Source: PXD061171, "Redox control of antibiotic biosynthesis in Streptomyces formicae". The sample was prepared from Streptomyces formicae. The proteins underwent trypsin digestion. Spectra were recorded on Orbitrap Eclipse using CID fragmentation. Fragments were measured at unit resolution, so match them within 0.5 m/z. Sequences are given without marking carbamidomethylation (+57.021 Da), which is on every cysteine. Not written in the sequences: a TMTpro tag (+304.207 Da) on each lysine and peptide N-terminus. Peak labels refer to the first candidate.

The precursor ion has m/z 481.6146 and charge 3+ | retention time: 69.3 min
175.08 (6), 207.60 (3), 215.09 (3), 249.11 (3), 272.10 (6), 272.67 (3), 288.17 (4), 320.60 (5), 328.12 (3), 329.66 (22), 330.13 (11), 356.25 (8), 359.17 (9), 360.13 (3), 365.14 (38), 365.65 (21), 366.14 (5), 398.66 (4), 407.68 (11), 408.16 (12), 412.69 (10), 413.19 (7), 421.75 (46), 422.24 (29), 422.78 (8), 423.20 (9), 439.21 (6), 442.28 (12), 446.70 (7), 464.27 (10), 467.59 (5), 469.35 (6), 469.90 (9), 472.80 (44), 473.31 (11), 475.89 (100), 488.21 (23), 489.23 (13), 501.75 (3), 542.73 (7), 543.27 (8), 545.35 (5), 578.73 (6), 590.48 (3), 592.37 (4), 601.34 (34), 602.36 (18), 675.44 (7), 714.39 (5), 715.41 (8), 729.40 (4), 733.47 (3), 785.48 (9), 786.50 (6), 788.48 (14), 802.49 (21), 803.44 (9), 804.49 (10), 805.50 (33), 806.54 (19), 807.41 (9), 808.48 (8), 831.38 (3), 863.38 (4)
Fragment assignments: 175.08 = y1, 288.17 = y2, 329.66 = b3²⁺, 359.17 = y3, 360.13 = y3 isotope, 365.14 = b4²⁺, 412.69 = b5-H2O²⁺, 421.75 = b5²⁺, 442.28 = b1, 475.89 = prec-H2O³⁺, 488.21 = y4, 542.73 = b7²⁺, 543.27 = b2, 601.34 = y5, 714.39 = y6, 729.40 = b4, 785.48 = y7
Best match: HTDALLEALR - confident, 99%
Modified residues: only the fixed ones | Calculated monoisotopic mass: 1441.8214 Da | Precursor error: +0.4 ppm | Matched intensity: 43% | From protein: Transcriptional regulator, TetR family (KY5_0344, A0A291Q195) | Organism: Streptomyces formicae | Stretches of unproven order: none